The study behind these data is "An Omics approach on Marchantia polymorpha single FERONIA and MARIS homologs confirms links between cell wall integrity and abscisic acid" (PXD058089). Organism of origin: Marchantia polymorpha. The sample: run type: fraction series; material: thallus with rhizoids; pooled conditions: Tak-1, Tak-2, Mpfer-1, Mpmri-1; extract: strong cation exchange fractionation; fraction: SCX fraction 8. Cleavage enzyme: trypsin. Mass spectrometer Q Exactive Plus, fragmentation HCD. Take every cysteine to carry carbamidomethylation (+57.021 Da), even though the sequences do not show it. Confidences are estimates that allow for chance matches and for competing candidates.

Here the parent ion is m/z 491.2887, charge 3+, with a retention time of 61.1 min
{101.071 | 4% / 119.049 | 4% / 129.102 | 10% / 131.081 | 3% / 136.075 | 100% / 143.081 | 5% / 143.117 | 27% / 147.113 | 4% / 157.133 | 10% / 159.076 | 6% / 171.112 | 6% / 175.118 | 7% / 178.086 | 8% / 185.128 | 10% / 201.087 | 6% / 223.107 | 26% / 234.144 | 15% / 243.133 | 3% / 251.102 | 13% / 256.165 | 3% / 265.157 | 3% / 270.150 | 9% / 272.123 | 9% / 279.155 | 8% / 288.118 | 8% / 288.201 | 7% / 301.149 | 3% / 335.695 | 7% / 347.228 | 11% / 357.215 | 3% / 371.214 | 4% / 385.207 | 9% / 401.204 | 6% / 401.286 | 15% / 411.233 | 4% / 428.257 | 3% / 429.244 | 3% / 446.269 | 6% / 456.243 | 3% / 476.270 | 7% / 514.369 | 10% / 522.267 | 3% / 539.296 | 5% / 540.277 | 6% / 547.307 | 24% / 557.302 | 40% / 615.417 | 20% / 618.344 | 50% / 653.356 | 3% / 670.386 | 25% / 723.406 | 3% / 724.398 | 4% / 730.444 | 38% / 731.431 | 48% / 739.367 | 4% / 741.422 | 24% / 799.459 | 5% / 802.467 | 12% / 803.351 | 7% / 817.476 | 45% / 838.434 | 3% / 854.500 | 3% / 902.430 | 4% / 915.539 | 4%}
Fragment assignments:
147.11  y(1)+ +K
234.14  y(2)+ +S
347.23  y(3)+ +L
476.27  y(4)+ +E
547.31  y(5)+ +A
618.34  y(6)+ +A
731.43  y(7)+ +I
802.47  y(8)+ +A
915.54  y(9)+ +L
429.24  b(4)+
557.30  b(5)+ +Q
279.16  b(5)++
670.39  b(6)+ +L
335.70  b(6)++
741.42  b(7)+ +A
371.21  b(7)++
854.50  b(8)+ +I
129.10  y(1)-H2O+
357.22  y(7)-H2O++
411.23  b(4)-H2O+
539.30  b(5)-H2O+
540.28  b(5)-NH3+
270.15  b(5)-H2O++
653.36  b(6)-NH3+
723.41  b(7)-H2O+
724.40  b(7)-NH3+
143.08  internal AA
157.13  internal LA-CO
185.13  internal LA
201.09  internal AE
243.13  internal EL
256.17  internal AIA
272.12  internal AAE
301.15  internal QAT
385.21  internal IAAE
401.20  internal AELS
101.07  imm(Q)
Leading candidate: KQATQLAIAAELSK [99%]
Calculated mass: 1470.8406 Da; Bond coverage: 10 of 13; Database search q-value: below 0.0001